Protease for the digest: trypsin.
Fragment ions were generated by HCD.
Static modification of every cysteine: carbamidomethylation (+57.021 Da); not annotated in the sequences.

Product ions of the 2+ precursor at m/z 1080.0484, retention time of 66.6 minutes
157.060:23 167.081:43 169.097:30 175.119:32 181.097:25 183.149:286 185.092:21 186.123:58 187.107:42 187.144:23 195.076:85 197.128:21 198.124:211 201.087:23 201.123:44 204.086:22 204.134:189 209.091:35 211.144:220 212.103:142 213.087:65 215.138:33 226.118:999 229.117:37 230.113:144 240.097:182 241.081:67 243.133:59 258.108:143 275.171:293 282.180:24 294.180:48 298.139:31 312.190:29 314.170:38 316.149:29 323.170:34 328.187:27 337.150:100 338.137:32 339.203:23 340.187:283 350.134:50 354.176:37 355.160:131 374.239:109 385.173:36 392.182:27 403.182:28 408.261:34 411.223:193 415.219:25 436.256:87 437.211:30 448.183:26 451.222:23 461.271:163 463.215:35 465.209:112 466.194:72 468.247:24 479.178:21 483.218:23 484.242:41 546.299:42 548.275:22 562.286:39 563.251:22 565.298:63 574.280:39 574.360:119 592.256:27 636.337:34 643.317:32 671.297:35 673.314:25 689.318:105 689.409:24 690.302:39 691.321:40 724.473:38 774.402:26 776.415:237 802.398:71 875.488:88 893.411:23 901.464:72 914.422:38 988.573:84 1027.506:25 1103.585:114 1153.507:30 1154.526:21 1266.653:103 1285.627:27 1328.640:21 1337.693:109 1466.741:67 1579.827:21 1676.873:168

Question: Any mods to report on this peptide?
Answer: No, there is none to report.

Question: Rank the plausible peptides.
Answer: QEPQPLEAYDLVSDLSVAGK (near certain, 99%)

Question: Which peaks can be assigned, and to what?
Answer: 186.123 y2-H2O; 187.107 y2-NH3; 204.134 y2; 230.113 a2; 240.097 b2-H2O; 241.081 b2-NH3; 258.108 b2; 275.171 y3; 298.139 int. SDL-H2O; 314.170 int. LEA; 316.149 int. SDL; 323.170 int. PQP; 328.187 int. DLV; 337.150 b3-H2O; 338.137 b3-NH3; 339.203 int. QPL; 340.187 int. PLE; 350.134 int. AYD; 355.160 b3; 374.239 y4; 392.182 int. YDL; 403.182 int. SDLS; 411.223 int. PLEA; 415.219 int. DLVS; 436.256 int. PQPL; 461.271 y5; 463.215 int. AYDL; 465.209 b4-H2O; 466.194 b4-NH3; 468.247 int. QPLE; 479.178 int. EAYD; 483.218 b4; 563.251 b5-NH3; 565.298 int. PQPLE; 574.360 y6; 636.337 int. PQPLEA; 689.318 int. PLEAYD; 776.415 y8; 875.488 y9; 988.573 y10; 1103.585 y11; 1153.507 b10-H2O; 1266.653 y12; 1337.693 y13; 1466.741 y14; 1579.827 y15; 1676.873 y16

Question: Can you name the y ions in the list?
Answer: y2, y3, y4, y5, y6, y8, y9, y10, y11, y12, y13, y14, y15 and y16.